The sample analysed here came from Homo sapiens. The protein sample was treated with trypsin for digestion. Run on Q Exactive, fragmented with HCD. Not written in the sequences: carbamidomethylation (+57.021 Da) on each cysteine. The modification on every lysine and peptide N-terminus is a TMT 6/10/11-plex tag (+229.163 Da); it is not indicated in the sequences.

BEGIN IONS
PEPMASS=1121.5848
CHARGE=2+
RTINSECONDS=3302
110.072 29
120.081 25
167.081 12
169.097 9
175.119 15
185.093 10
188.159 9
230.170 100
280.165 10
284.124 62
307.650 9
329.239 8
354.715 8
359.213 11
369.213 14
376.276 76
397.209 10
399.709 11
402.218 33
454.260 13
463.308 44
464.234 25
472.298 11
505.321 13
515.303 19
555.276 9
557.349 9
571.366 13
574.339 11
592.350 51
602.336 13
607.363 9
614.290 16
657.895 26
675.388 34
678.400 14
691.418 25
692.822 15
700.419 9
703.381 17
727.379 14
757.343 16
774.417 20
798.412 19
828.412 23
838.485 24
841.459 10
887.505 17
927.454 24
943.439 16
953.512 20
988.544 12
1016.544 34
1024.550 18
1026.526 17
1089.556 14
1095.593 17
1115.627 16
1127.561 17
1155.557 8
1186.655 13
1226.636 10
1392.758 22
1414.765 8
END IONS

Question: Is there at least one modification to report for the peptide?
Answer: No.

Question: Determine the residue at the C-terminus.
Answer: Lysine (K).

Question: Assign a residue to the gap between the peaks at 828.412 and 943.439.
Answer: They sit 115.027 apart, and that matches aspartate (D) (residue mass 115.027).

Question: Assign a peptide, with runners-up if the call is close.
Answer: GDLSTALEVAIDCYEK, probability 99%

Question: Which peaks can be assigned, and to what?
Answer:
- 230.170: whole tag
- 376.276: y1
- 402.218: b2
- 505.321: y2
- 515.303: b3
- 574.339: a4
- 602.336: b4
- 675.388: a5
- 703.381: b5
- 774.417: b6
- 828.412: y4
- 887.505: b7
- 943.439: y5
- 1016.544: b8
- 1115.627: b9
- 1127.561: y7
- 1186.655: b10
- 1226.636: y8
- 1414.765: b12

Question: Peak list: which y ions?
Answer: y1, y2, y4, y5, y7 and y8.

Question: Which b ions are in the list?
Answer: b2, b3, b4, b5, b6, b7, b8, b9, b10 and b12.